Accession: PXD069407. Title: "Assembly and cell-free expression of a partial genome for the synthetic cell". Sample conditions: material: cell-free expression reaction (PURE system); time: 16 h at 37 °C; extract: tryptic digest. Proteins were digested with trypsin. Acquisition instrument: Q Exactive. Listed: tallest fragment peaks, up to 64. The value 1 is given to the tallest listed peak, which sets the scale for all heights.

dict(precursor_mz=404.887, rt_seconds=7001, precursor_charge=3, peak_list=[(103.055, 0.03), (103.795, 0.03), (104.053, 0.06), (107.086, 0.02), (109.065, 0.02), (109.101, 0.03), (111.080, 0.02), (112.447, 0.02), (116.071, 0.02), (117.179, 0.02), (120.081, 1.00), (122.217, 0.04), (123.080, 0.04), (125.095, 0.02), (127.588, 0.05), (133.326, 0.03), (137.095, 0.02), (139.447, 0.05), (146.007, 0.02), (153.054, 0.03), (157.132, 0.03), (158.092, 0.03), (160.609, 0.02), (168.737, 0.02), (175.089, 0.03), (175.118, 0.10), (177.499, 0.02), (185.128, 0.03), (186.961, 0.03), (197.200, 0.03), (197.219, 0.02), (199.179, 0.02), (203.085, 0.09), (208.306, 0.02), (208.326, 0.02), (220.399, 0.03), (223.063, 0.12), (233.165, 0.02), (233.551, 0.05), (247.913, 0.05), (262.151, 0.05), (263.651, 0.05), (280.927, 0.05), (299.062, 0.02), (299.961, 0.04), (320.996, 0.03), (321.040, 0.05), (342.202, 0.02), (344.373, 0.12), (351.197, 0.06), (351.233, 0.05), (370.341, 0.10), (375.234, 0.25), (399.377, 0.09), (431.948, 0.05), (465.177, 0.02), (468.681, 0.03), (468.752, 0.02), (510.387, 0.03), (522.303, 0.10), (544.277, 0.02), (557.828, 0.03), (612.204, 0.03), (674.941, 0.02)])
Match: MALLDFFLSR, 99%
Calculated mass: 1211.6373 Da; Share of listed intensity explained: 49%; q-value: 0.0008; Protein match: Cell division topological specificity factor (minE, P0A736); Residues: 1-10; Neutral mass: 1211.639 Da; Residues the ladder does not order: M1-A2, L3-D5
Explained peaks: [(120.081, "immonium F"), (375.234, "y3"), (522.303, "y4"), (175.118, "y1"), (203.085, "b2"), (104.053, "immonium M"), (262.151, "y2"), (185.128, "int. AL"), (158.092, "y1-NH3"), (157.132, "int. AL-CO"), (175.089, "a2"), (342.202, "int. LLD"), (544.277, "b5")]